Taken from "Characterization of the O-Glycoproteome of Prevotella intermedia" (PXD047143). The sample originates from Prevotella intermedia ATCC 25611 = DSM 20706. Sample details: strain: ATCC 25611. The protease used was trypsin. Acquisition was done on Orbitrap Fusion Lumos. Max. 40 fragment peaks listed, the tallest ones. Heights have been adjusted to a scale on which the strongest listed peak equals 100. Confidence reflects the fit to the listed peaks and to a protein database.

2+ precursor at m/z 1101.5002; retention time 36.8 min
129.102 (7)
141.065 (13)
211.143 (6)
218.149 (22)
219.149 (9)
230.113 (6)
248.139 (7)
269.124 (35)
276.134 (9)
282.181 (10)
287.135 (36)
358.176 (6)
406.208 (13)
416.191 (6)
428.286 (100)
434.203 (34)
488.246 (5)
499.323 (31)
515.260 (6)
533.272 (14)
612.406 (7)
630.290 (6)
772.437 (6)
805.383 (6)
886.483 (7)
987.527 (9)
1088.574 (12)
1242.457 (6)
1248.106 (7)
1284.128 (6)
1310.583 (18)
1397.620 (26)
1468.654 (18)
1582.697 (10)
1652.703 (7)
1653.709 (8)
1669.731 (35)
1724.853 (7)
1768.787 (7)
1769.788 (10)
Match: GTQFVSNASC(cys)TTNC(cam)LAPIAK (90%)
PTMs: cysteinylation on C10 and carbamidomethylation on C14 | Calculated monoisotopic mass: 2200.9915 Da | Precursor mass error: -2.6 ppm | Intensity explained: 91% | Backbone bonds with an ion: 15 of 19 | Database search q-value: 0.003 | Stretches of unproven order: G1-Q3, P17-I18, A19-K20
Ion assignments: {"y2 +AK": 218.149, "y4 +PI": 428.286, "y5 +A": 499.323, "y6 +L": 612.406, "y7 +C(cam)": 772.437, "y8 +N": 886.483, "y9 +T": 987.527, "y10 +T": 1088.574, "y11 +C(cys)": 1310.583, "y12 +S": 1397.620, "y13 +A": 1468.654, "y14 +N": 1582.697, "y15 +S": 1669.731, "y16 +V": 1768.787, "b3 +GTQ": 287.135, "b4 +F": 434.203, "b5 +V": 533.272, "b8 +SNA": 805.383, "y1-H2O": 129.102, "y15-NH3": 1652.703, "b2-H2O": 141.065, "b3-H2O": 269.124, "b4-H2O": 416.191, "b5-H2O": 515.260, "a4": 406.208, "internal PI": 211.143, "internal TQ": 230.113, "internal QF-CO": 248.139, "internal QF": 276.134, "internal LAP": 282.181, "y15-NH3 M+1": 1653.709, "y16 M+1": 1769.788}